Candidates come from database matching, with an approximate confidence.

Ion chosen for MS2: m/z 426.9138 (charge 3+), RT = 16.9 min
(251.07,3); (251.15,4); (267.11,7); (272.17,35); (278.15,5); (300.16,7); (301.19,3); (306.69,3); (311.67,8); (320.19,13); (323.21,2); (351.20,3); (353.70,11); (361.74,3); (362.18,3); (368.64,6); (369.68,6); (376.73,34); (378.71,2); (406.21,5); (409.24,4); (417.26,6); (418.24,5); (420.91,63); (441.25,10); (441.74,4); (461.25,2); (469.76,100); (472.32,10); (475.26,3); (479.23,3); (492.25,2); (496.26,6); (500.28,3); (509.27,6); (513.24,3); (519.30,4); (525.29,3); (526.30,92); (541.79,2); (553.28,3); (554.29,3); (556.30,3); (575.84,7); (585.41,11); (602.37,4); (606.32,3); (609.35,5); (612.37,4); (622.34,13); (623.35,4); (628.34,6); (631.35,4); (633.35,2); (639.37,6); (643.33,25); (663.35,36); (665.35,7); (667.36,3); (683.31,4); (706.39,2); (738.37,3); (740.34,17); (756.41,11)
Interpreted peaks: y2 (272.17) | y5 (639.37) | y5^2 (320.19) | y6^2 (376.73) | y7^2 (441.25) | y8^2 (469.76) | y9^2 (526.30) | y9^3 (351.20) | y10^2 (575.84) | y4-17 (525.29) | y5-17 (622.34) | y5-17^2 (311.67) | y8-17^2 (461.25) | b3-18 (323.21) | b5-18 (509.27) | precursor-18^3 (420.91) | internal LGE (300.16)
Matches:
1. QVLGELPNRPR | secure, 99%
PTMs: none; Molecular formula: C55H95N19O16; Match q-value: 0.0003; Observed mass: 1277.720 Da; Order not fixed by the main ion series: P7-R9, P10-R11

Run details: Organism(s): Myxococcus xanthus DK 1622. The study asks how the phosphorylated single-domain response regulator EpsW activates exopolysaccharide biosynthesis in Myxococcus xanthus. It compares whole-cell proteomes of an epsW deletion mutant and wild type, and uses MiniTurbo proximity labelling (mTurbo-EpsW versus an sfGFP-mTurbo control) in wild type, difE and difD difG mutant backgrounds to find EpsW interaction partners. The sample: strain: DK1622 background; material: cells. Digestion of the proteins employed trypsin. Instrument: Orbitrap Exploris 480; fragmentation: HCD.